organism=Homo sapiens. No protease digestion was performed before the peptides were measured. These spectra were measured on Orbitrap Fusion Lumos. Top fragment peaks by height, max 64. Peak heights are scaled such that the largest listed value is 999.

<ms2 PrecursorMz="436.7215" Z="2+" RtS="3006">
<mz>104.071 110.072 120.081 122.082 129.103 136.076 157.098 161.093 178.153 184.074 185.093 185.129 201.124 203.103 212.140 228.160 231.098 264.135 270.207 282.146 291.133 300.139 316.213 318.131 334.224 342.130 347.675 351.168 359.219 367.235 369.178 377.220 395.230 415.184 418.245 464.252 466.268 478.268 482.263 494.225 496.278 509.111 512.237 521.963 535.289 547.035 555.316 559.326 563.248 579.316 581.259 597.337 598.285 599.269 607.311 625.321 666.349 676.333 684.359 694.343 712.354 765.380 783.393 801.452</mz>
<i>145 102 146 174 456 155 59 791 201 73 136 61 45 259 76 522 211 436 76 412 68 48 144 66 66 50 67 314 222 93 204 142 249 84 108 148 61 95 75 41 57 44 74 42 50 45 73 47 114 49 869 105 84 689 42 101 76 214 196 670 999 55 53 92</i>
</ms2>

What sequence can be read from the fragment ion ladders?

The uncharged mass of the precursor at m/z 436.7215 (2+) is 871.428 Da.

We read the b series from the N-terminus, starting from a proton (1.007):
b2 231.098: +230.091 = a mass that would fit E + T, or M + V
b3 318.131: +87.033 = S
b4 415.184: +97.053 = P
b5 512.237: +97.053 = P
b6 599.269: +87.032 = S
b7 712.354: +113.085 = L/I
b8 783.393: +71.039 = A
Step from the final b ion to the whole peptide (MH+ - H2O): 71.03 = A

From these steps alone: <gap 230.091>SPPSLAA. Leu and Ile weigh the same, so both are written L.

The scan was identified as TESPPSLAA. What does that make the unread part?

TE accounts for the 230.091 gap (calc. 230.090).
Its calculated mass is 871.429 Da, and the precursor gives 871.428.

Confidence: high
Annotated peaks: int. SP-CO = 157.098, y2 = 161.093, int. SP = 185.093, int. LA = 185.129, int. SL = 201.124, a2 = 203.103, b2 = 231.098, int. SPP-H2O = 264.135, int. SPP = 282.146, b3 = 318.131, int. SPPS = 369.178, int. PPSL = 395.230, b4 = 415.184, int. PPSLA = 466.268, b5-H2O = 494.225, b5 = 512.237, y6 = 555.316, b6-H2O = 581.259, b6 = 599.269, a7 = 684.359, b7-H2O = 694.343, b7 = 712.354, b8-H2O = 765.380, b8 = 783.393